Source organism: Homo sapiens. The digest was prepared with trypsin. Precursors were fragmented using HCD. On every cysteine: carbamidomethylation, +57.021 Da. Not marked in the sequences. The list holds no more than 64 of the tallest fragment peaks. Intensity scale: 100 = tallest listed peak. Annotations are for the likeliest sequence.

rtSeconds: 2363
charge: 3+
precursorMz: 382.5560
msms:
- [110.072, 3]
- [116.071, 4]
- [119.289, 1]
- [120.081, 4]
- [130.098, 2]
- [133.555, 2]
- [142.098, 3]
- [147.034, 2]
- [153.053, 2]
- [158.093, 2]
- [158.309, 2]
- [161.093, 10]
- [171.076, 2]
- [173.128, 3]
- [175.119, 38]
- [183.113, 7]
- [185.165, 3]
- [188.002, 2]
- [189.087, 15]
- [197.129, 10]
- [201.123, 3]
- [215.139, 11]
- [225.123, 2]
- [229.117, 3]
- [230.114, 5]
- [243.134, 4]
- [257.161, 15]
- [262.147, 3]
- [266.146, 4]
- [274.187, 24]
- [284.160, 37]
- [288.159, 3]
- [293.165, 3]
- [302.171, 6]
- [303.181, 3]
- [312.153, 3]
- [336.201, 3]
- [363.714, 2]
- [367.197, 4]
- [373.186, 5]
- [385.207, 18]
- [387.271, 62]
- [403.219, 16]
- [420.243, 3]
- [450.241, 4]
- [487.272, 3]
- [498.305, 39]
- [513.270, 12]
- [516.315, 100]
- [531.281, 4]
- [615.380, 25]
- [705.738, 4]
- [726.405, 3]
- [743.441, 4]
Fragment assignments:
175.119 → y1
274.187 → y2
387.271 → y3
516.315 → y4
615.380 → y5
743.441 → y6
189.087 → b2
302.171 → b3
403.219 → b4
531.281 → b5
158.093 → y1-NH3
257.161 → y2-NH3
498.305 → y4-H2O
363.714 → y6-NH3++
171.076 → b2-H2O
284.160 → b3-H2O
385.207 → b4-H2O
513.270 → b5-H2O
161.093 → a2
173.128 → internal SL-CO
183.113 → internal SL-H2O
197.129 → internal LT-H2O
201.123 → internal SL
215.139 → internal LT
225.123 → internal EI-H2O
229.117 → internal VE
230.114 → internal TQ
243.134 → internal EI
Likeliest peptide: TSLTQVEIVR, 0.99
PTMs: none
Theoretical neutral mass: 1144.6452 Da
Precursor error: +0.9 ppm
Share of listed intensity explained: 86%
Backbone bonds with an ion: 8 of 9
Protein match: Rho guanine nucleotide exchange factor 26 (ARHGEF26, Q96DR7)
Residues: 789-798
Protein's organism: Homo sapiens